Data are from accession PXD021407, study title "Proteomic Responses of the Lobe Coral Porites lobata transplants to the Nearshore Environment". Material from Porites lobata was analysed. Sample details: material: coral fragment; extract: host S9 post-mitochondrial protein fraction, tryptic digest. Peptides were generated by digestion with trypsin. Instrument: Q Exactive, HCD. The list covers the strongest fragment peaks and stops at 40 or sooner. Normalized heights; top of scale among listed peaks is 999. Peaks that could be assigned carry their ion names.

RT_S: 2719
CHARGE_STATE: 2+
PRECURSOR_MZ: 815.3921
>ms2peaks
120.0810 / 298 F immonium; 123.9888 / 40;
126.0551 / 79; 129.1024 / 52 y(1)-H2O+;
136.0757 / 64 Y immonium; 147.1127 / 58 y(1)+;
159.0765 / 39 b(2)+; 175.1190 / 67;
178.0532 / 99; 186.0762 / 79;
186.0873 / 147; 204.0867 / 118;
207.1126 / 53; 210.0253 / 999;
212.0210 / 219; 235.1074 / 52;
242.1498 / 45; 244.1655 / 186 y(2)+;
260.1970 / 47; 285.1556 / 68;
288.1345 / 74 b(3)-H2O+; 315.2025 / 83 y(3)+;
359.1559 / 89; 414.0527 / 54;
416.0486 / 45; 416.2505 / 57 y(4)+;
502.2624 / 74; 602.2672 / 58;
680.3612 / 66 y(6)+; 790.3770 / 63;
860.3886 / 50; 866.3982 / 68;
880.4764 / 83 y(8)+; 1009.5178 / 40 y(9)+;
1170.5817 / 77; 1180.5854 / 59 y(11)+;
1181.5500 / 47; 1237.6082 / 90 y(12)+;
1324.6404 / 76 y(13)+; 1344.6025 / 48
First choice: ASFSGGNESLTYTAPK (secure, 99%)
Modified residues: none | Chemical formula: C71H108N18O26 | Calculated monoisotopic mass: 1628.7682 Da | Mass error: +0.9 ppm | Intensity explained: 32% | Backbone bonds with an ion: 11 of 15 | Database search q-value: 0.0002 | Species: Porites lobata | Precursor neutral mass: 1628.770 Da | Stretches of unproven order: A1-S2, G6-N7, S9-L10, T11-Y12